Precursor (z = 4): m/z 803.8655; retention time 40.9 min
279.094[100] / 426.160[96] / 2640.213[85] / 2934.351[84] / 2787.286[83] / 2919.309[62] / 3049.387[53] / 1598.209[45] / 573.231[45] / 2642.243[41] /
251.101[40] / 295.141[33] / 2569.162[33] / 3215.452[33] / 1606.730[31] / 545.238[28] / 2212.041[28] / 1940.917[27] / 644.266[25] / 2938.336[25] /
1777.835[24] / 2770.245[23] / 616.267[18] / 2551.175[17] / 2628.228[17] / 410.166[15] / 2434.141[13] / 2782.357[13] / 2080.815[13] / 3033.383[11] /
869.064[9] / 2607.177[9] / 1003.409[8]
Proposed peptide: YDFFANNEGTLYWHSHDGLQKLDGIQGS (confidence 90%)
Elemental formula: C145H202N38O46; Error: -9.5 ppm; Bonds covered: 8 of 27; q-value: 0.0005; From protein: Laccase BP76 (A0A0S3AND7); Residues: 169-196; Order not shown by the fragments: N6-E8, G9-L11, W13-S28
Ions assigned:
* 251.101 = a(2)
* 279.094 = b(2)
* 295.141 = int. FF
* 410.166 = int. DFF
* 426.160 = b(3)
* 545.238 = a(4)
* 573.231 = b(4)
* 616.267 = a(5)
* 644.266 = b(5)
* 1606.730 = p²⁺
* 1777.835 = y(16)
* 1940.917 = y(17)
* 2080.815 = b(17)-NH3
* 2212.041 = y(20)
* 2551.175 = y(23)-H2O
* 2569.162 = y(23)
* 2640.213 = y(24)
* 2770.245 = y(25)-NH3
* 2787.286 = y(25)
* 2934.351 = y(26)
* 3033.383 = b(26)-NH3
* 3049.387 = y(27)

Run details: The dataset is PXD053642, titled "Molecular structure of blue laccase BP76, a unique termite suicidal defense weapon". Sample species: Neocapritermes taracua. The protease here was trypsin. Instrument: timsTOF SCP.